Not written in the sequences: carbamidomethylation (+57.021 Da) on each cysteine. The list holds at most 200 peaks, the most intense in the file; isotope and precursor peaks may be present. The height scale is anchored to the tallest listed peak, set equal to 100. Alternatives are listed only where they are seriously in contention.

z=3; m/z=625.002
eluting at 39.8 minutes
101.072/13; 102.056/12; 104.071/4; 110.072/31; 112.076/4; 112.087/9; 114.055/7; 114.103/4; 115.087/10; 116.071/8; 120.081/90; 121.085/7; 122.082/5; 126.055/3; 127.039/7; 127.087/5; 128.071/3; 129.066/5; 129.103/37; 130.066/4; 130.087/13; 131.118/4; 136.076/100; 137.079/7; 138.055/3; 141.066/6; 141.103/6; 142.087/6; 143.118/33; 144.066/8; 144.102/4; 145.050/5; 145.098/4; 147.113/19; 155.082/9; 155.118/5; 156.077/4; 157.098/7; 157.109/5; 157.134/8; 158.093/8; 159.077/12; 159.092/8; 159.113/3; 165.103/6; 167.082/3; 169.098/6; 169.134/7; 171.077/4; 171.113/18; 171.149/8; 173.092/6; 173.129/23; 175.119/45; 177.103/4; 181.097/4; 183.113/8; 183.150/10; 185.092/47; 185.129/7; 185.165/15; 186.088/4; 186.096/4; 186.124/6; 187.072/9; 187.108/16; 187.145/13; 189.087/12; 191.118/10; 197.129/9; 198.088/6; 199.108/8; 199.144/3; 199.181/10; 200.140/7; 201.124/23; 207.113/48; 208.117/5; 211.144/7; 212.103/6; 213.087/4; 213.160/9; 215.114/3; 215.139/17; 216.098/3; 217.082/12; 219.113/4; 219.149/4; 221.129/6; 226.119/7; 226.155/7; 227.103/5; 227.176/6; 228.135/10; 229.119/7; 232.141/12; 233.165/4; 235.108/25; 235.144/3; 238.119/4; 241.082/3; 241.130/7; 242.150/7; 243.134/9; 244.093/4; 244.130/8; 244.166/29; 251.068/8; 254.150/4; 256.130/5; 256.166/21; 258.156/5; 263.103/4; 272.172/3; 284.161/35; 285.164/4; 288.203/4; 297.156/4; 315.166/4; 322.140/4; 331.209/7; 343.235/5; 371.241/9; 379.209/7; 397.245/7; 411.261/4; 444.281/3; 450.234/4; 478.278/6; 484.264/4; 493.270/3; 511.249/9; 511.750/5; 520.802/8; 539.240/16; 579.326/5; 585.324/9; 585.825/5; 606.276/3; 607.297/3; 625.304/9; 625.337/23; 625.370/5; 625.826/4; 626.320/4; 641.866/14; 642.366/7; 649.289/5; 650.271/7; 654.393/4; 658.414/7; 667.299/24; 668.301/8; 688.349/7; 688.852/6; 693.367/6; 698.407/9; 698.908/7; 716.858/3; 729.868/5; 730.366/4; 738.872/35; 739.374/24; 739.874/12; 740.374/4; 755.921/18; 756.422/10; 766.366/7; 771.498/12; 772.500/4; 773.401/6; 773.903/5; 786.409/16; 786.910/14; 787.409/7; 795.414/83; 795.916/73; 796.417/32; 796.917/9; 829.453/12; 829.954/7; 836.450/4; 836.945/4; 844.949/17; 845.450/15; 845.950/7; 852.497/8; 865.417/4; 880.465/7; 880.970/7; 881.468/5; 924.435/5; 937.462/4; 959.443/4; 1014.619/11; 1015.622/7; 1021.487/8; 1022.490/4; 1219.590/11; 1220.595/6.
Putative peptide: (ac)-AAVLTRPTPGTVQCFGR
Match confidence: 0.99
Lower-ranked matches: none
Bond coverage: 14 of 16 | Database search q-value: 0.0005 | Order not fixed by the main ion series: P7-T8, G10-T11
Fragment annotation: y1 (175.12), y2 (232.14), y3 (379.21), y4 (539.24), y5 (667.30), y6 (766.37), y8 (924.44), y9 (1021.49), y9^2 (511.25), y11 (1219.59), y12^2 (688.35), y13^2 (738.87), y14^2 (795.41), y15^2 (844.95), y16^2 (880.47), b1 (114.06), b2 (185.09), b3 (284.16), b4 (397.25), b6 (654.39), b8 (852.50), y1-H2O (157.11), y1-NH3 (158.09), y2-NH3 (215.11), y5-NH3 (650.27), y13-H2O^2 (729.87), y14-H2O^2 (786.41), b2-H2O (167.08), a2 (157.10), a3 (256.17), TPG-H2O internal (238.12), TPG internal (256.13), LTR internal (371.24), immonium Q (101.07), immonium R-NH3 (112.09), immonium F (120.08), immonium F M+1 (121.09), b3 M+1 (285.16), y9^2 M+1 (511.75), y5 M+1 (668.30), y12^2 M+1 (688.85), y13-H2O^2 M+1 (730.37), y13^2 M+1 (739.37), y13^2 M+2 (739.87), y13^2 M+3 (740.37), y14-H2O^2 M+1 (786.91), y14-H2O^2 M+2 (787.41), y14^2 M+1 (795.92), y14^2 M+2 (796.42), y14^2 M+3 (796.92), y15^2 M+1 (845.45), y15^2 M+2 (845.95), y16^2 M+1 (880.97), y16^2 M+2 (881.47), y9 M+1 (1022.49), y11 M+1 (1220.60)

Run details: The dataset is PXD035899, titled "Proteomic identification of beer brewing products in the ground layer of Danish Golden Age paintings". Recorded for this sample: material: painting ground layer (canvas). Digestion enzyme: trypsin. Which instrument and fragmentation? Q Exactive HF and HCD.